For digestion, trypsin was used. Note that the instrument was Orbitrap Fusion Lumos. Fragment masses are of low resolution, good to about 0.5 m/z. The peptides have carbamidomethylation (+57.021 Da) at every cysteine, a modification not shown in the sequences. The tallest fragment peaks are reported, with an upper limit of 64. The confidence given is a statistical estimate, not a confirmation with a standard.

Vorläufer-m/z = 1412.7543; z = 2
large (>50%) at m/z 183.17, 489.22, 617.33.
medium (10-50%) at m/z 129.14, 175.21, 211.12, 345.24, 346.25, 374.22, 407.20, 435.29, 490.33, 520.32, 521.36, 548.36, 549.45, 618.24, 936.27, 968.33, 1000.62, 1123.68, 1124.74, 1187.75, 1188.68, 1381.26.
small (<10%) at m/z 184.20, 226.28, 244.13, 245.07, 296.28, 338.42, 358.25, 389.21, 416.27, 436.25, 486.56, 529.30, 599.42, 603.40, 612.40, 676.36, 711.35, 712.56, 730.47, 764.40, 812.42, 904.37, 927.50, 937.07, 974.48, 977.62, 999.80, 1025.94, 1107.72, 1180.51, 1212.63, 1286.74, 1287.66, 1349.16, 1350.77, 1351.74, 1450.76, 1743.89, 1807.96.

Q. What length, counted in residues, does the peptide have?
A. Its length is 24 residues.

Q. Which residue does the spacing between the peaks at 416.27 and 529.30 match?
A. With a residue mass of 113.08, leucine or isoleucine (L/I) matches the gap of 113.03.

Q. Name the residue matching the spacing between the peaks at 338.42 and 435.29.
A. The residue mass of proline (P) is 97.05, which matches the gap of 96.87.

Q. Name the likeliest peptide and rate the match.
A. (pyro)-QLLPIYDKPM(ox)IYYPLSTLM(ox)LAGIR (confident, 99%)

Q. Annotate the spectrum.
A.
175.21,y1
345.24,y3
416.27,y4
529.30,y5
676.36,y6
977.62,y9
1187.75,y11
1350.77,y12
936.27,y16^2
338.42,b3
435.29,b4
548.36,b5
711.35,b6
1180.51,b10-H2O
407.20,a4
520.32,a5
436.25,b4+i
549.45,b5+i
1188.68,y11+i
1351.74,y12+i

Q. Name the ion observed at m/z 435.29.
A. m/z 435.29: b4, the first 4 residues (QLLP), charge 1+.

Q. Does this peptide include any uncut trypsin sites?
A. No missed cleavages.

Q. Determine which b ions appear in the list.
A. b3, b4, b5 and b6.